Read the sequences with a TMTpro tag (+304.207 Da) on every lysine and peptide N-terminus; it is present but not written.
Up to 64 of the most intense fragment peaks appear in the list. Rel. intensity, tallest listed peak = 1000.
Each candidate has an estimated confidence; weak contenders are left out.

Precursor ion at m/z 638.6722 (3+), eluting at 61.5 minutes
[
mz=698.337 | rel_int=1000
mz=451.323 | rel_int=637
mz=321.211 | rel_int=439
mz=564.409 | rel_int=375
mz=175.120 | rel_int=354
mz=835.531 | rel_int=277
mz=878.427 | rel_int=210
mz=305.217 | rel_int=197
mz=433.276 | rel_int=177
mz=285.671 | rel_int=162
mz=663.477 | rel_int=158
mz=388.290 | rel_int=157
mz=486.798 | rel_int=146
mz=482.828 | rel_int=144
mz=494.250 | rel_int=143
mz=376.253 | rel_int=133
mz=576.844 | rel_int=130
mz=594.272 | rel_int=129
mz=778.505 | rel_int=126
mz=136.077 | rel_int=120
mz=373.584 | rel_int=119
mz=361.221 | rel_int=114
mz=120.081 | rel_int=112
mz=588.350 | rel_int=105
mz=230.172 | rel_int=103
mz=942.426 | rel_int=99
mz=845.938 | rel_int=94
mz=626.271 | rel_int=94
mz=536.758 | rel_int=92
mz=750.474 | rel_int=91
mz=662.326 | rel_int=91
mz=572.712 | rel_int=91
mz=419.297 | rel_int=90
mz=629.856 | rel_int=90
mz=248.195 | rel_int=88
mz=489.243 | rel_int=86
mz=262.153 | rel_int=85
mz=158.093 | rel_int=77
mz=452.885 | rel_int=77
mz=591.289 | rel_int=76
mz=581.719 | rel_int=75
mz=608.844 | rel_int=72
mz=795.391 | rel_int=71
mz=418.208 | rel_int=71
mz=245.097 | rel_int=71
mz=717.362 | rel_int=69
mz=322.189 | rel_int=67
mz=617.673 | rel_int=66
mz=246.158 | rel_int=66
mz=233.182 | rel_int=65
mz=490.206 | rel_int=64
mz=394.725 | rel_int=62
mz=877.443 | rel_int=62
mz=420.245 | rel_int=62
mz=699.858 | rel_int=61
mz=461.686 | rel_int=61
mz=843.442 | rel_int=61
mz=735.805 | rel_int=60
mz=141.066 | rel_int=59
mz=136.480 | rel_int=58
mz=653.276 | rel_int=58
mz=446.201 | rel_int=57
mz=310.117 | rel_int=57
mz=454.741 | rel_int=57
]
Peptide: DYDPM[+15.9949]HGDVIK (almost certain)
Modified residues: oxidation on M5
Intensity explained: 45%
Bond coverage: 9 of 10
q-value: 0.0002
Measured neutral mass: 1912.995 Da
Matched peaks: imm(Y) (136.077) | whole tag (305.217) | internal HGD (310.117) | b1 (420.245) | y1 (451.323) | y6^2+ (486.798) | y2 (564.409) | y8-CH4SO^2+ (576.844) | y8^2+ (608.844) | b8^2+ (626.271) | internal PM[+15.9949]HGDV (653.276) | y3 (663.477) | b3 (698.337) | y4 (778.505) | b4 (795.391) | y5 (835.531) | b5-CH4SO (878.427) | b5 (942.426)

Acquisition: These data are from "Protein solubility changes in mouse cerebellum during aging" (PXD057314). Sample species: Mus musculus. Sample conditions: run type: fraction series; material: cerebellum; fraction: 54. Protease used: trypsin. Tandem mass spectra were obtained on Orbitrap Exploris 480 by means of HCD fragmentation.